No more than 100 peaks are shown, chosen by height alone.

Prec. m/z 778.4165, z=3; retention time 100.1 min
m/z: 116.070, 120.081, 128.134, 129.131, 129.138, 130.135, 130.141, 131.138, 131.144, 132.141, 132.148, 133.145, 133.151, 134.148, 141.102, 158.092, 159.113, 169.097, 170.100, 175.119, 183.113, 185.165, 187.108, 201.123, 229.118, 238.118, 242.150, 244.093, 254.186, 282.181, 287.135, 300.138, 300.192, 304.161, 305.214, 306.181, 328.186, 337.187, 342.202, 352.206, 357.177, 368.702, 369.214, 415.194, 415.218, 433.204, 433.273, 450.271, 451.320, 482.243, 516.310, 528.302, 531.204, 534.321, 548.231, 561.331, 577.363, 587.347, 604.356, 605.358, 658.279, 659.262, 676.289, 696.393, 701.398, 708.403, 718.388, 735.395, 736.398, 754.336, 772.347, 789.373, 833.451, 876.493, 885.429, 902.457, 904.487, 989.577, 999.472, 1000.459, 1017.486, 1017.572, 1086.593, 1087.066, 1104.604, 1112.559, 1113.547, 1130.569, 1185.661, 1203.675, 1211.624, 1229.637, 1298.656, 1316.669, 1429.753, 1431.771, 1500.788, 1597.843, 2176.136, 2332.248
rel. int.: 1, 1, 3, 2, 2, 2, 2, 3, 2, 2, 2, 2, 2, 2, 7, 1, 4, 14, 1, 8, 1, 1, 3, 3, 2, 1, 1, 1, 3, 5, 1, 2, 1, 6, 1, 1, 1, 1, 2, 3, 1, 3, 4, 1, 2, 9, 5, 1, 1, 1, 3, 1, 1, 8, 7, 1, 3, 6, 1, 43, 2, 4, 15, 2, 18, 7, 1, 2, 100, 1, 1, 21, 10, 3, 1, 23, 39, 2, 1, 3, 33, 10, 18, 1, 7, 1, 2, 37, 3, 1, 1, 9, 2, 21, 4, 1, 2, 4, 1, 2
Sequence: [TMTpro]-QTAMPAISVLDLLQDEER
Assignment confidence: 99%
Alternatives: n/a
PTMs: a TMTpro tag on the N-terminus
Matched intensity: 92%
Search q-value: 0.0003
Protein: Afadin (rCG_29130, A6KS85)
Location: 1511-1528
Protein's organism: Rattus norvegicus
Order taken from the database: none
Fragment ions: y1 (175.119), y2 (304.161), y3 (433.204), y4 (548.231), y5 (676.289), y6 (789.373), y7 (902.457), y8 (1017.486), y9 (1130.569), y10 (1229.637), y11 (1316.669), y12 (1429.753), y13 (1500.788), y14 (1597.843), b1 (433.273), b2 (534.321), b3 (605.358), b4 (736.398), b5 (833.451), b6 (904.487), b7 (1017.572), b8 (1104.604), b9 (1203.675), b11 (1431.771), y1-NH3 (158.092), y2-NH3 (287.135), y3-H2O (415.194), y4-NH3 (531.204), y5-H2O (658.279), y5-NH3 (659.262), y6-NH3 (772.347), y7-NH3 (885.429), y8-H2O (999.472), y8-NH3 (1000.459), y9-H2O (1112.559), y9-NH3 (1113.547), y10-H2O (1211.624), y11-H2O (1298.656), b2-H2O (516.310), b3-H2O (587.347), b4-H2O (718.388), b8-H2O (1086.593), b9-H2O (1185.661), a3 (577.363), a4 (708.403), a6 (876.493), a7 (989.577), internal-PA-CO (141.102), internal-SV-CO (159.113), internal-PA (169.097), internal-IS-H2O (183.113), internal-SV (187.108), internal-IS (201.123), internal-LD (229.118), internal-LQ (242.150), internal-QD (244.093), internal-PAI (282.181), internal-AMP (300.138), internal-ISV (300.192), internal-VLD (328.186), internal-LDL (342.202), internal-LQD (357.177), internal-PAIS (369.214), internal-SVLD (415.218), whole tag (305.214), tag reporter (128.134), tag reporter (129.131), tag reporter (129.138), tag reporter (130.135), tag reporter (130.141), tag reporter (131.138), tag reporter (131.144), tag reporter (132.141), tag reporter (132.148), tag reporter (133.145), tag reporter (133.151), tag reporter (134.148), internal-PA isotope (170.100)

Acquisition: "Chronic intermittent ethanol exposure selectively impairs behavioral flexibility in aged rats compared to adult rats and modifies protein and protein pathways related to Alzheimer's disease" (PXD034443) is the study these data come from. Species of origin: Rattus norvegicus. Sample details: material: hippocampus; time: aged (70 weeks old at start); tmt mix: ethanol gavage and water gavage rats; fraction: 2. The protein sample was treated with trypsin for digestion. Spectrometer: Q Exactive HF.